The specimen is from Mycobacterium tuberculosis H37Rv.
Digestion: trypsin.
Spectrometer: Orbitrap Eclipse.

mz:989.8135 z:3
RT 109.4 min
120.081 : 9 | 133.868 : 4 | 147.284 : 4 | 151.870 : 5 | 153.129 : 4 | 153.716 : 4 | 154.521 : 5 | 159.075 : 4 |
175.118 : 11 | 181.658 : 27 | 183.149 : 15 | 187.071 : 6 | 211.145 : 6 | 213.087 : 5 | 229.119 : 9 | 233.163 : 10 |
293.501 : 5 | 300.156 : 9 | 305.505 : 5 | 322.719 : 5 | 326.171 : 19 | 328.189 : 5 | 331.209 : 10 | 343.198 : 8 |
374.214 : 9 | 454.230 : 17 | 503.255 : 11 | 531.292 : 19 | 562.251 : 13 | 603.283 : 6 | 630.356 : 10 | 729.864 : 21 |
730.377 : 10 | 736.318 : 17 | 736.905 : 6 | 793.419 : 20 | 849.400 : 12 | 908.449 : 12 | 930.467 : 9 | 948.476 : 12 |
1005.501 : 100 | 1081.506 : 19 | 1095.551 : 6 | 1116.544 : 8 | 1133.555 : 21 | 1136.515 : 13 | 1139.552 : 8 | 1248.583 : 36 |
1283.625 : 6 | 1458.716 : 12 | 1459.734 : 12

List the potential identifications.
#1 LADASYDLVFIDADPIDQPDYVAEGVR: 99%

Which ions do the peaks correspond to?
y9 at 1005.501, y11 at 1248.583, y10 at 1133.555, y13 2+ at 729.864, y7 at 793.419, int DPI at 326.171, y5 at 531.292, int PIDQ at 454.230, b7 at 736.318, int PI-CO at 183.149, b8 at 849.400, y8 at 908.449, b9 at 948.476, y13 at 1458.716, y9 2+ at 503.255, y1 at 175.118, y6 at 630.356, y3 at 331.209, b9-H2O at 930.467, int DL at 229.119, F immonium at 120.081, b3 at 300.156, b10 at 1095.551, int AD at 187.071, b6-H2O at 603.283, int PI at 211.145, int DP at 213.087, int DLV at 328.189, int AS at 159.075